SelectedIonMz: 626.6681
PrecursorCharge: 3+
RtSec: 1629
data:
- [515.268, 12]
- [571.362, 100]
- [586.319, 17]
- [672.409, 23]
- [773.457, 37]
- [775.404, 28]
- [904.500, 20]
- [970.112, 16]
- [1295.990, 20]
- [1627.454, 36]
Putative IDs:
1. NTIKEKMEMTTPVVTR | 90%
PTMs: none
Monoisotopic mass: 1876.9751 Da
Matched intensity: 73%
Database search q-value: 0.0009
Measured neutral mass: 1876.982 Da
Annotation: 571.36 y5, 672.41 y6, 773.46 y7, 904.50 y8, 775.40 y13²⁺, 586.32 b5

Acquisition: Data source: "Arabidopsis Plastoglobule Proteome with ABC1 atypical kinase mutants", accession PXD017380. organism=Arabidopsis thaliana. Thylakoids pelleted from leaf homogenate; plastoglobules released by sonication and floated on sucrose, lyophilized; SDS-PAGE, lanes cut into 7 or 9 slices, in-gel trypsin digestion; label-free nano-LC-MS/MS on Q Exactive. Conditions of this sample: strain: Col-0; time: 2.5 weeks growth; medium: soil, 16 hour photoperiod. Digestion: trypsin. Instrument for these spectra: Q Exactive.